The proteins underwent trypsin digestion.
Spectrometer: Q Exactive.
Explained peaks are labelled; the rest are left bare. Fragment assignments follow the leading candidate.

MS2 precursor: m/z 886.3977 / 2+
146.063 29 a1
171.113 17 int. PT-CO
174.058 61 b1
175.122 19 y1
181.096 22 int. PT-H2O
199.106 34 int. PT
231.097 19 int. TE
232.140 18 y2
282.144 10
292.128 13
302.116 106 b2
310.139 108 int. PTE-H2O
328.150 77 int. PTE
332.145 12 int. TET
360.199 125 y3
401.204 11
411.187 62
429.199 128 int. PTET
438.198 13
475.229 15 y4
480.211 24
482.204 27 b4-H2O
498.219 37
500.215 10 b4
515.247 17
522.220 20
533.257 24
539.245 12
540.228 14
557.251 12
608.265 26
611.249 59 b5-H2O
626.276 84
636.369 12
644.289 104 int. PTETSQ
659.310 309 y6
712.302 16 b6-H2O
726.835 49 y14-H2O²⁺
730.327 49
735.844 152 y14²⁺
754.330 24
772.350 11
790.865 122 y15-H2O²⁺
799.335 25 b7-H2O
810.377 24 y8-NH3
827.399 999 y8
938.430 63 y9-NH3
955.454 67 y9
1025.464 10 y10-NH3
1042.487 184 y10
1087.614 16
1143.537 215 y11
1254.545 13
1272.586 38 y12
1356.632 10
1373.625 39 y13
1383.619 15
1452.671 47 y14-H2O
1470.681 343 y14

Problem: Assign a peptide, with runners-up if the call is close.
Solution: [Acetyl]-MQPTETSQPAPSDQGR - 99%

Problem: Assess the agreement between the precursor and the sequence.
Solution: m/z calculated: 886.3994. Resulting error: -1.9 ppm.

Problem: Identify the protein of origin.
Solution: Uncharacterized protein (At5g03660, A0A178UAK5), residues 1 to 16 (not unique: other genes encoding it, 1).

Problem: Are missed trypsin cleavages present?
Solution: Zero.

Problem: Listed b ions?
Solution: b1, b2 and b4.